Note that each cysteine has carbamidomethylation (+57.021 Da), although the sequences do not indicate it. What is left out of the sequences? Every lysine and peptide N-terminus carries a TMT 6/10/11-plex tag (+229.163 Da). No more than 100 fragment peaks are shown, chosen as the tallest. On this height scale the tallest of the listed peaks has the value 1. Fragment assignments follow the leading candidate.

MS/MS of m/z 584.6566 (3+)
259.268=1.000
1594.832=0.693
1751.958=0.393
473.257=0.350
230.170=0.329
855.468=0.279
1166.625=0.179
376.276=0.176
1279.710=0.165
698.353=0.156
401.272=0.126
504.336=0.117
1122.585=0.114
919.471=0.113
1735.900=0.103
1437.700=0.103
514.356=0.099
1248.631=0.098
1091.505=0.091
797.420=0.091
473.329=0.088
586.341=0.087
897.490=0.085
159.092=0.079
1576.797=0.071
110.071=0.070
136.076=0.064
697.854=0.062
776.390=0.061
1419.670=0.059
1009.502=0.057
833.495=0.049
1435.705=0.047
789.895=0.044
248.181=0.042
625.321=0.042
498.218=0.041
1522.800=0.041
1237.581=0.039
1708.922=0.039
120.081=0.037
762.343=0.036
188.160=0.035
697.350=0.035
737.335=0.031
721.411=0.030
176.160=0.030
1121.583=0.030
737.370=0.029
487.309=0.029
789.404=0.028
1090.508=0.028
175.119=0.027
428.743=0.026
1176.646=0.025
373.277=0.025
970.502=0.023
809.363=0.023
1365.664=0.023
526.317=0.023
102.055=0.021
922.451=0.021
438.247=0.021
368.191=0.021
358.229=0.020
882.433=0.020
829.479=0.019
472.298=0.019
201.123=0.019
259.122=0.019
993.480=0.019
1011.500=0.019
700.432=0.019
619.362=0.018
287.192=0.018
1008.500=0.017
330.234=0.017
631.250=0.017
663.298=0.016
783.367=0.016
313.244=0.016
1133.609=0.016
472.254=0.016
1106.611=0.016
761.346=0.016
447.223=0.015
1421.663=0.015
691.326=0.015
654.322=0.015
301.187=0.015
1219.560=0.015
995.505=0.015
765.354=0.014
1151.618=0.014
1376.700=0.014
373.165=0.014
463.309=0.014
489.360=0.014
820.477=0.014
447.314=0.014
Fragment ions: 376.276 [y1] | 504.336 [y2] | 619.362 [y3] | 833.495 [y5] | 970.502 [y6] | 1166.625 [y8] | 1279.710 [y9] | 287.192 [b1] | 358.229 [b2] | 473.257 [b3] | 586.341 [b4] | 919.471 [b7] | 1133.609 [b9] | 1248.631 [b10] | 1376.700 [b11] | 487.309 [y2-NH3] | 330.234 [a2] | 1751.958 [p] | 447.223 [int IPVD(na)] | 663.298 [int PVD(na)ITD] | 230.170 [cleaved tag]
First choice: GADIPVDITDQK with a sodium ion in place of a proton (+21.982 Da) (unlocalised) [90%]
Precursor neutral mass: 1750.948 Da

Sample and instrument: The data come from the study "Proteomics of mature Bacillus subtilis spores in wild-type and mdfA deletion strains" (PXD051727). Sample organism: Bacillus subtilis PY79. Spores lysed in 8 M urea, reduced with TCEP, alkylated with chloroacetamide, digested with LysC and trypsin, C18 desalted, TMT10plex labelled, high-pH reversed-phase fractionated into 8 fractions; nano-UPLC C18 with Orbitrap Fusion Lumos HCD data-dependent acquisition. Recorded for this sample: strain: PY79; material: mature spores; extract: high pH reversed-phase peptide fraction; fraction: 2. Peptides were generated by digestion with trypsin.